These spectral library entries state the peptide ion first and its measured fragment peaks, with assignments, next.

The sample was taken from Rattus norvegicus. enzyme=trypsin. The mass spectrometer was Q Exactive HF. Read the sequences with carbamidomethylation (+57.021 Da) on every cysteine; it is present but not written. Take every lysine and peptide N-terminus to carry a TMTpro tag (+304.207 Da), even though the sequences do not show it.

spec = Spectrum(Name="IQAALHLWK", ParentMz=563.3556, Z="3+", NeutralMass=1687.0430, peak_list={110.071: (70, "imm H"), 120.081: 98, 136.076: 3, 173.128: 19, 201.123: 7, 207.113: 8, 223.155: (5, "internal-LH-CO"), 229.093: 4, 229.118: 3, 230.170: 11, 233.165: 6, 233.180: 3, 235.108: 3, 243.109: 3, 251.150: (6, "internal-LH"), 288.134: 3, 305.215: (10, "tag ion"), 323.225: 4, 340.125: 4, 357.152: 7, 388.288: 7, 403.280: 6, 418.299: (9, "b1"), 429.209: 3, 446.236: 3, 450.317: 4, 451.320: (59, "y1"), 504.221: 3, 522.357: 3, 523.214: 3, 535.315: 3, 540.242: 5, 546.358: (7, "b2"), 557.268: 8, 565.343: 4, 566.347: 100, 617.394: (19, "b3"), 637.399: (39, "y2"), 645.427: 3, 679.431: 23, 687.311: 4, 688.432: (43, "b4"), 704.336: 4, 750.484: (20, "y3"), 756.331: 3, 758.347: 3, 773.358: 3, 773.521: (4, "a5"), 792.373: 4, 801.515: (50, "b5"), 826.499: 4, 827.369: 3, 844.396: 3, 845.380: 3, 887.542: (9, "y4"), 910.580: (5, "a6"), 913.530: 4, 938.574: (14, "b6"), 1051.659: (4, "b7"), 1526.912: 5, 1531.934: 8, 1542.814: 3, 1688.051: (9, "precursor"), 2053.040: 3})
How sure: firm

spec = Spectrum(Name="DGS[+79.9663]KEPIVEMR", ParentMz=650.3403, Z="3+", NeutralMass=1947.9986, peak_list={110.071: 5, 158.092: (5, "y1-NH3"), 175.119: (21, "y1"), 230.170: 14, 233.180: 6, 305.214: (13, "tag ion"), 306.159: (36, "y2"), 348.256: 8, 388.288: 5, 420.241: (12, "b1"), 451.320: 10, 499.295: 5, 513.313: 13, 546.284: (5, "b3-H3PO4"), 548.372: 20, 655.409: 13, 744.407: (38, "y6"), 753.456: 5, 847.453: 29, 856.460: 10, 873.448: (6, "y7"), 1041.635: 7, 1046.652: 13, 1103.704: 5, 1107.627: (15, "b5-H3PO4"), 1112.673: 6, 1124.635: 5, 1202.774: 19, 1205.605: (8, "b5"), 1220.784: 17, 1272.662: 9, 1276.675: 6, 1289.769: 5, 1299.750: 10, 1305.752: (7, "y8"), 1317.765: (9, "b7-H3PO4"), 1416.836: (5, "b8-H3PO4"), 1431.793: (22, "y10-H3PO4"), 1449.807: 6, 1512.735: (6, "y10-NH3"), 1517.754: 7, 1522.775: 6, 1530.754: 25, 1534.773: 5, 1535.774: 14, 1538.778: 7, 1540.794: 19, 1545.875: (9, "b9-H3PO4"), 1547.764: 5, 1552.780: 6, 1563.888: 7, 1621.863: 7, 1672.872: 15, 1676.885: 16, 1690.889: 88, 1694.904: 86, 1708.899: 34, 1712.915: 30, 1719.888: 12, 1723.903: 5, 1833.016: 7, 1851.025: 100, 1869.037: 61, 1949.001: (17, "precursor")})
How sure: firm

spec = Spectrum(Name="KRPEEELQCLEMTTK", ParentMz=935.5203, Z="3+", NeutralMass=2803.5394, peak_list={138.055: 8, 168.065: 3, 186.076: 2, 204.087: 5, 230.170: 4, 233.180: 2, 305.214: (2, "tag ion"), 366.139: 1, 451.320: (6, "y1"), 534.179: 1, 552.368: (5, "y2"), 637.400: 1, 653.416: (5, "y3"), 784.456: (5, "y4"), 893.618: (2, "b2"), 913.498: (4, "y5"), 1026.581: (2, "y6"), 1078.497: 1, 1119.712: (2, "b4"), 1186.620: (3, "y7"), 1248.758: (2, "b5"), 1292.691: 1, 1349.803: (1, "a6"), 1377.800: (4, "b6"), 1490.883: (3, "b7"), 1533.828: 1, 1590.947: (1, "a8"), 1601.922: (1, "b8-NH3"), 1618.943: (6, "b8"), 1687.962: 4, 1750.976: (3, "a9"), 1756.976: 3, 1778.969: (7, "b9"), 1864.061: (2, "a10"), 1892.056: (4, "b10"), 1993.104: (2, "a11"), 2004.085: (1, "b11-NH3"), 2021.098: (16, "b11"), 2152.135: (6, "b12"), 2209.172: 1, 2235.175: (2, "b13-H2O"), 2253.188: (4, "b13"), 2336.218: (2, "b14-H2O"), 2354.240: (2, "b14"), 2490.297: 1, 2500.346: 3, 2554.383: 1, 2557.382: 1, 2572.376: 2, 2574.386: 6, 2600.396: 3, 2606.402: 2, 2613.390: 3, 2626.392: 6, 2630.408: 13, 2636.235: 1, 2644.416: 42, 2648.430: 75, 2674.422: 6, 2760.525: 3, 2786.531: 8, 2804.548: (100, "precursor"), 2839.312: 2, 3001.370: 2})
How sure: firm

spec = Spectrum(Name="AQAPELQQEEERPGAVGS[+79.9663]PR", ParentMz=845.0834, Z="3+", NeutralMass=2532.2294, peak_list={110.071: 3, 112.087: (2, "imm R-NH3"), 136.062: 4, 136.076: 2, 138.055: 9, 152.057: 3, 168.065: 3, 175.119: (12, "y1"), 186.076: 2, 204.086: 5, 230.170: 7, 233.180: 3, 248.194: 3, 272.172: (26, "y2"), 289.161: 3, 305.214: (8, "tag ion"), 323.225: 3, 348.256: (15, "a1"), 366.267: 2, 376.251: (5, "b1"), 388.287: 4, 451.320: 5, 504.272: (2, "y10-H3PO4++"), 504.309: (4, "b2"), 575.346: (9, "b3"), 607.293: 5, 610.322: 2, 645.320: 2, 722.394: (6, "y8-H3PO4"), 796.432: 4, 801.443: (4, "b5"), 857.445: (2, "b12++"), 898.577: 4, 914.525: (3, "b6"), 943.506: 2, 969.996: (2, "b15++"), 1014.553: 2, 1015.555: 8, 1030.512: (1, "y19-H3PO4++"), 1092.057: 2, 1106.561: 5, 1108.057: 2, 1161.611: 3, 1217.631: 2, 1380.688: 6, 1563.856: 2, 1589.751: 2, 1634.830: (6, "y15-H3PO4"), 1689.924: 4, 1860.919: (7, "y17-H3PO4"), 1931.959: (3, "y18-H3PO4"), 2146.085: 2, 2164.094: (20, "b18-H3PO4"), 2206.097: 2, 2257.100: 2, 2261.120: 11, 2275.126: 21, 2279.140: 57, 2297.147: 5, 2305.122: 2, 2370.229: 8, 2417.244: 3, 2435.262: 100, 2453.276: 8})
How sure: firm